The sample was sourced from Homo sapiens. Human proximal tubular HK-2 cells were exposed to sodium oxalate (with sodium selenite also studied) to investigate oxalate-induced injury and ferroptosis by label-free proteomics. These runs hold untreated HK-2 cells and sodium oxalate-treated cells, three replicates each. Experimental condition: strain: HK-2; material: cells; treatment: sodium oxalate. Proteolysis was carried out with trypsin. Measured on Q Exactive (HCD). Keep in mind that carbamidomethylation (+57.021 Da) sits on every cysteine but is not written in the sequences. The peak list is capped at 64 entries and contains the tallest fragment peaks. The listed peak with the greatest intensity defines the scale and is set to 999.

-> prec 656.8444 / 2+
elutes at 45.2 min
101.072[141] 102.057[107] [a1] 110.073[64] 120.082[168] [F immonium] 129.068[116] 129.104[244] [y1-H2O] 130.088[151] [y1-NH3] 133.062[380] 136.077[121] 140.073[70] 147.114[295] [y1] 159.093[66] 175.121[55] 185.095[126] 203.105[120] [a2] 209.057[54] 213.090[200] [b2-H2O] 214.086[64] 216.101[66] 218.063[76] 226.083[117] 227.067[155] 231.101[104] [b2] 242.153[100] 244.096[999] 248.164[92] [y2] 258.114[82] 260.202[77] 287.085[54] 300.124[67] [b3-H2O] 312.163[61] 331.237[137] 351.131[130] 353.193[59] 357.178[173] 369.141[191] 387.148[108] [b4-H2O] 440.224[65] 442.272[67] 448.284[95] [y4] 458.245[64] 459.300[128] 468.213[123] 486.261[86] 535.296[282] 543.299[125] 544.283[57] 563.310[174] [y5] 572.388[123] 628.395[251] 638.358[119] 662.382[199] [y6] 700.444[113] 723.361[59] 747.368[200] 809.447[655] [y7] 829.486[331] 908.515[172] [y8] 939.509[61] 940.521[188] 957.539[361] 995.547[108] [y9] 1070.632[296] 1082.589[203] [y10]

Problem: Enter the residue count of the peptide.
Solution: It contains 12 residues.

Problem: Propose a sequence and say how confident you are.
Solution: ETSSVFVDSLTK
Confidence: firm

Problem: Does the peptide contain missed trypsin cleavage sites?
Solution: None present.

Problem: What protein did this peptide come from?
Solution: Filamin-A (FLNA, P21333), residues 2529 to 2540.

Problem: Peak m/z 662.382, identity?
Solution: The m/z 662.382 peak is y6, meaning the last 6 residues (VDSLTK), charge 1+.